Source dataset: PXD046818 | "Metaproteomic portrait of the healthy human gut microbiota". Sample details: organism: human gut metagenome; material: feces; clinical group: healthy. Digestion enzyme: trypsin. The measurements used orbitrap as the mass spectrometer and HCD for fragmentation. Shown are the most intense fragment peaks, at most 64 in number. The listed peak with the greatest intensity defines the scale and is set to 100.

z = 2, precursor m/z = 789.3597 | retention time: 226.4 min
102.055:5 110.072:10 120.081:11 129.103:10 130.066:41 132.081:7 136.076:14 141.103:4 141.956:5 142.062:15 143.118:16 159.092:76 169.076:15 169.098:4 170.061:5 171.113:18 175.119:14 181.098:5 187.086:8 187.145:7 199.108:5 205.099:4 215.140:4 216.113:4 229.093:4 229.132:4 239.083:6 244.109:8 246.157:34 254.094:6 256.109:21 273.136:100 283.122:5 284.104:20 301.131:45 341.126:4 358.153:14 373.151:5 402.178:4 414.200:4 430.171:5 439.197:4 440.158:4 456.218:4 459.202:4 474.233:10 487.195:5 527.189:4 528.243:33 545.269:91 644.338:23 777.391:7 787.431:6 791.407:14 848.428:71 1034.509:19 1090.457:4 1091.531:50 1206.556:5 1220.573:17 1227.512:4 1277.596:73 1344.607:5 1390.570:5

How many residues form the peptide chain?
14 residues.

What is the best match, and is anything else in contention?
NWGEGWGFVPSDRA [confident, 99%]

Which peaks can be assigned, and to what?
102.055	immonium E
120.081	immonium F
159.092	immonium W
205.099	internal GF
216.113	internal WG-CO
229.132	y2-NH3
244.109	internal WG
246.157	y2
273.136	a2
283.122	b2-H2O
284.104	b2-NH3
301.131	b2
341.126	b3-NH3
358.153	b3
373.151	internal WGE
430.171	internal WGEG
456.218	internal PSDR
459.202	a4
487.195	b4
527.189	b5-NH3
528.243	y5-NH3
545.269	y5
644.338	y6
791.407	y7
848.428	y8
1034.509	y9
1091.531	y10
1220.573	y11
1277.596	y12